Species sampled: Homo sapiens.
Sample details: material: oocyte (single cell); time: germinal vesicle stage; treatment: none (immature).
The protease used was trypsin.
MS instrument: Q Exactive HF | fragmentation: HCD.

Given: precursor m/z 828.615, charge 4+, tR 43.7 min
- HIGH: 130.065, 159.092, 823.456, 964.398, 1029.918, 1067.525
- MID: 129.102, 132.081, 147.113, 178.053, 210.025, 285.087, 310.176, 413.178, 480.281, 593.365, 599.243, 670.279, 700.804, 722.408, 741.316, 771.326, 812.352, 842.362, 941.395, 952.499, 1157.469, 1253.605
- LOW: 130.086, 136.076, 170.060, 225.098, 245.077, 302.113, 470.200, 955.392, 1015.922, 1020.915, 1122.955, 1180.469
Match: SSTHGEAAAETDSRPADEDMWDETELGLYK
Conf.: firm, 99%
Runners-up: none
PTMs: none
Chemical formula: C138H207N37O56S
Matched intensity: 85%
Backbone bonds with an ion: 20 of 29
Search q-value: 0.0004
Source protein: E3 ubiquitin-protein ligase UHRF1 (UHRF1, Q96T88)
Location: 107-136
Protein's organism: Homo sapiens
Residues the ladder does not order: S1-H4, T11-D12, S13-R14, P15-D17, E18-D19, G27-L28
Annotation: 129.102 -> y1-H2O, 130.086 -> y1-NH3, 136.076 -> immonium Y, 147.113 -> y1, 159.092 -> immonium W, 245.077 -> internal DE, 302.113 -> internal WD, 310.176 -> y2, 413.178 -> b4, 470.200 -> b5, 480.281 -> y4, 593.365 -> y5, 599.243 -> b6, 670.279 -> b7, 700.804 -> b14++, 722.408 -> y6, 741.316 -> b8, 812.352 -> b9, 823.456 -> y7, 842.362 -> b17++, 941.395 -> b10, 952.499 -> y8, 955.392 -> b19-H2O++, 964.398 -> b19++, 1020.915 -> b20-H2O++, 1029.918 -> b20++, 1067.525 -> y9, 1122.955 -> b21++, 1157.469 -> b12, 1180.469 -> b22++, 1253.605 -> y10